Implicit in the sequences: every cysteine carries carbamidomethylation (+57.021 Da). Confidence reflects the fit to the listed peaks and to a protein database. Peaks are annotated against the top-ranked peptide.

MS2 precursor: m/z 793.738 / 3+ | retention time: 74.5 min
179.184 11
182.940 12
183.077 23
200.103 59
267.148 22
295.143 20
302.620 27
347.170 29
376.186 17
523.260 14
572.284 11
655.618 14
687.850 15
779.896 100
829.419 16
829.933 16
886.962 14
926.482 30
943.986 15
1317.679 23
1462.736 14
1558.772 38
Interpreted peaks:
b2-17	183.077
b2	200.103
internal-FF-28	267.148
internal-FF	295.143
b3	347.170
internal-FLD	376.186
y12^2+	687.850
y14^2+	779.896
y15^2+	829.419
y16^2+	886.962
y8	926.482
y11	1317.679
y14	1558.772
Possible sequences:
1) AQFFLDVPSGPFFGFNRPHAK (90%)
Modified residues: none
Formula: C115H159N29O27
Calculated mass: 2378.1960 Da
Share of listed intensity explained: 75%
Bond coverage: 8 of 20
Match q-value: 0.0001
Source protein: AB hydrolase-1 domain-containing protein (ASPBRDRAFT_49006, A0A1L9U3X5)
Organism: Aspergillus brasiliensis

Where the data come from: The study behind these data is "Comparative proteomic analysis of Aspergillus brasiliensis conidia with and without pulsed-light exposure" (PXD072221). Organism: Aspergillus brasiliensis CBS 101740. Sample conditions: strain: CBS 101740; material: conidia; treatment: pulsed light; dose: 1.24 J/cm2. enzyme=trypsin. The experiment used Q Exactive HF as its mass spectrometer.